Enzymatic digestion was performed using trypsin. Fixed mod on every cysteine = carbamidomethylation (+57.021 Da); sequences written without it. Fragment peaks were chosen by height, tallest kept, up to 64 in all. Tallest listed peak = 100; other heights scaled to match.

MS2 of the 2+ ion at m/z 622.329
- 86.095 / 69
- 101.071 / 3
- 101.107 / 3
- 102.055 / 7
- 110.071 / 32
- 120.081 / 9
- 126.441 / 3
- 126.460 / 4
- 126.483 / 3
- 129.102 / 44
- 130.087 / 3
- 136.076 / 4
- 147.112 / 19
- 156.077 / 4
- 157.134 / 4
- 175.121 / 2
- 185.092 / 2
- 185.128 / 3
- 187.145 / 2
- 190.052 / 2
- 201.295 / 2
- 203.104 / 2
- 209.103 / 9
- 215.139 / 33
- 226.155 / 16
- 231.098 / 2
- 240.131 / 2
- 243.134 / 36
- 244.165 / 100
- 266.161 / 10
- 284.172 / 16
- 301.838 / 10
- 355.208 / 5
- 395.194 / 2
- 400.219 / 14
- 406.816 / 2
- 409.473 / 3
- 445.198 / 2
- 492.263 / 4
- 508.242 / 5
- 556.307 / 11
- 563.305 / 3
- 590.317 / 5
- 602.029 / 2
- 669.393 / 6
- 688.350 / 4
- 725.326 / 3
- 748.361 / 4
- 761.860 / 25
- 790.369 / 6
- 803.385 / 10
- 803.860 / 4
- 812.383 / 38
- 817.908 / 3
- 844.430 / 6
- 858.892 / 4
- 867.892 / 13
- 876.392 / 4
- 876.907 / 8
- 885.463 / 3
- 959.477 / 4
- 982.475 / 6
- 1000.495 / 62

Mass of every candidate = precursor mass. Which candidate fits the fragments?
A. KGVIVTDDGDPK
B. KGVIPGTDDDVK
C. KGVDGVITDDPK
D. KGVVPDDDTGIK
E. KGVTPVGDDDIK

C. Matched b and y ions by option: 5 for A, 2 for B, 9 for C, 2 for D and 2 for E.

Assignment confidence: confident, 99%
Fragment annotation: 86.10 -> imm L/I, 101.11 -> a1, 129.10 -> y1-H2O, 130.09 -> y1-NH3, 147.11 -> y1, 187.15 -> IT-CO internal, 215.14 -> IT internal, 226.16 -> y2-H2O, 244.17 -> y2, 400.22 -> b4, 556.31 -> b6, 669.39 -> b7, 688.35 -> y6, 885.46 -> b9, 959.48 -> y9, 982.48 -> b10-H2O, 1000.50 -> b10